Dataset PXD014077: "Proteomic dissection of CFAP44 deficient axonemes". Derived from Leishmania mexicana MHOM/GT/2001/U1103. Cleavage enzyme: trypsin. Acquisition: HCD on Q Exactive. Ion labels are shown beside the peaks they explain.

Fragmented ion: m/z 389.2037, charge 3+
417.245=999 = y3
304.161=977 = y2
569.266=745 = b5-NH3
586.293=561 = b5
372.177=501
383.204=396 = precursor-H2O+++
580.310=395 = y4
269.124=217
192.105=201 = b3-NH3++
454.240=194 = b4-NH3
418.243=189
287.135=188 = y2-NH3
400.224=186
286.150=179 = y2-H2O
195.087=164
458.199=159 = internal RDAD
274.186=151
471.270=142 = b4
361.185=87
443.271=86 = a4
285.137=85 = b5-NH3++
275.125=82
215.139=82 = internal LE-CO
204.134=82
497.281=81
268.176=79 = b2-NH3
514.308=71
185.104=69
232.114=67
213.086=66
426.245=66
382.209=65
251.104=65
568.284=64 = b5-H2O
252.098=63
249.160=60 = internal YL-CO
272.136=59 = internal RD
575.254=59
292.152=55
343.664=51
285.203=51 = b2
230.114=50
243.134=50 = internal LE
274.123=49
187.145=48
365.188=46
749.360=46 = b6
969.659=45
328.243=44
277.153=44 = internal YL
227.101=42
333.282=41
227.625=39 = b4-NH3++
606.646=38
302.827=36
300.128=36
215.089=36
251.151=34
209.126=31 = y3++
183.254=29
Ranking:
1. KRDADYLER	secure
Mods: none
Calculated mass: 1164.5887 Da
Precursor mass error: +0.5 ppm
Intensity explained: 66%
Bonds covered: 5 of 8
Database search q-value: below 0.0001
From protein: Probable eukaryotic initiation factor 4A (LMXM_31_0400, E9B2G1)
Residues: 405-413
Residues whose order the peaks leave open: K1-R2, D3-A4, E8-R9